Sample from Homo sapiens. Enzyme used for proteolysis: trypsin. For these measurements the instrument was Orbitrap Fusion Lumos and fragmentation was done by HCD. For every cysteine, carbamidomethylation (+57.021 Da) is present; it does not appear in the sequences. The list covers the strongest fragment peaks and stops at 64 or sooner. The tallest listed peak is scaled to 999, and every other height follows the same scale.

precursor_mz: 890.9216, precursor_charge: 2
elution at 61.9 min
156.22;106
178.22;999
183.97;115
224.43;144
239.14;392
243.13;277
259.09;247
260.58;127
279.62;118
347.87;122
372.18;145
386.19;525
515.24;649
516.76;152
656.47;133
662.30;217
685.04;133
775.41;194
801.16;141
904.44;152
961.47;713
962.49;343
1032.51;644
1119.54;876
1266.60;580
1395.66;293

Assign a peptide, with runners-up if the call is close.
[Acetyl]-TLEEFSAGEQK[GG]TER (secure, 99%)

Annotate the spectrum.
y5: 775.41
y6: 904.44
y7: 961.47
y8: 1032.51
y8++: 516.76
y9: 1119.54
y10: 1266.60
y11: 1395.66
b3: 386.19
b4: 515.24
b5: 662.30
b2-H2O: 239.14
int LE: 243.13
int EE: 259.09
int LEE: 372.18

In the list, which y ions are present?
y5, y6, y7, y8, y9, y10 and y11.

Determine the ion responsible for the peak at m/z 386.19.
m/z 386.19 is assigned as b3, that is, the first 3 residues (TLE), charge 1+.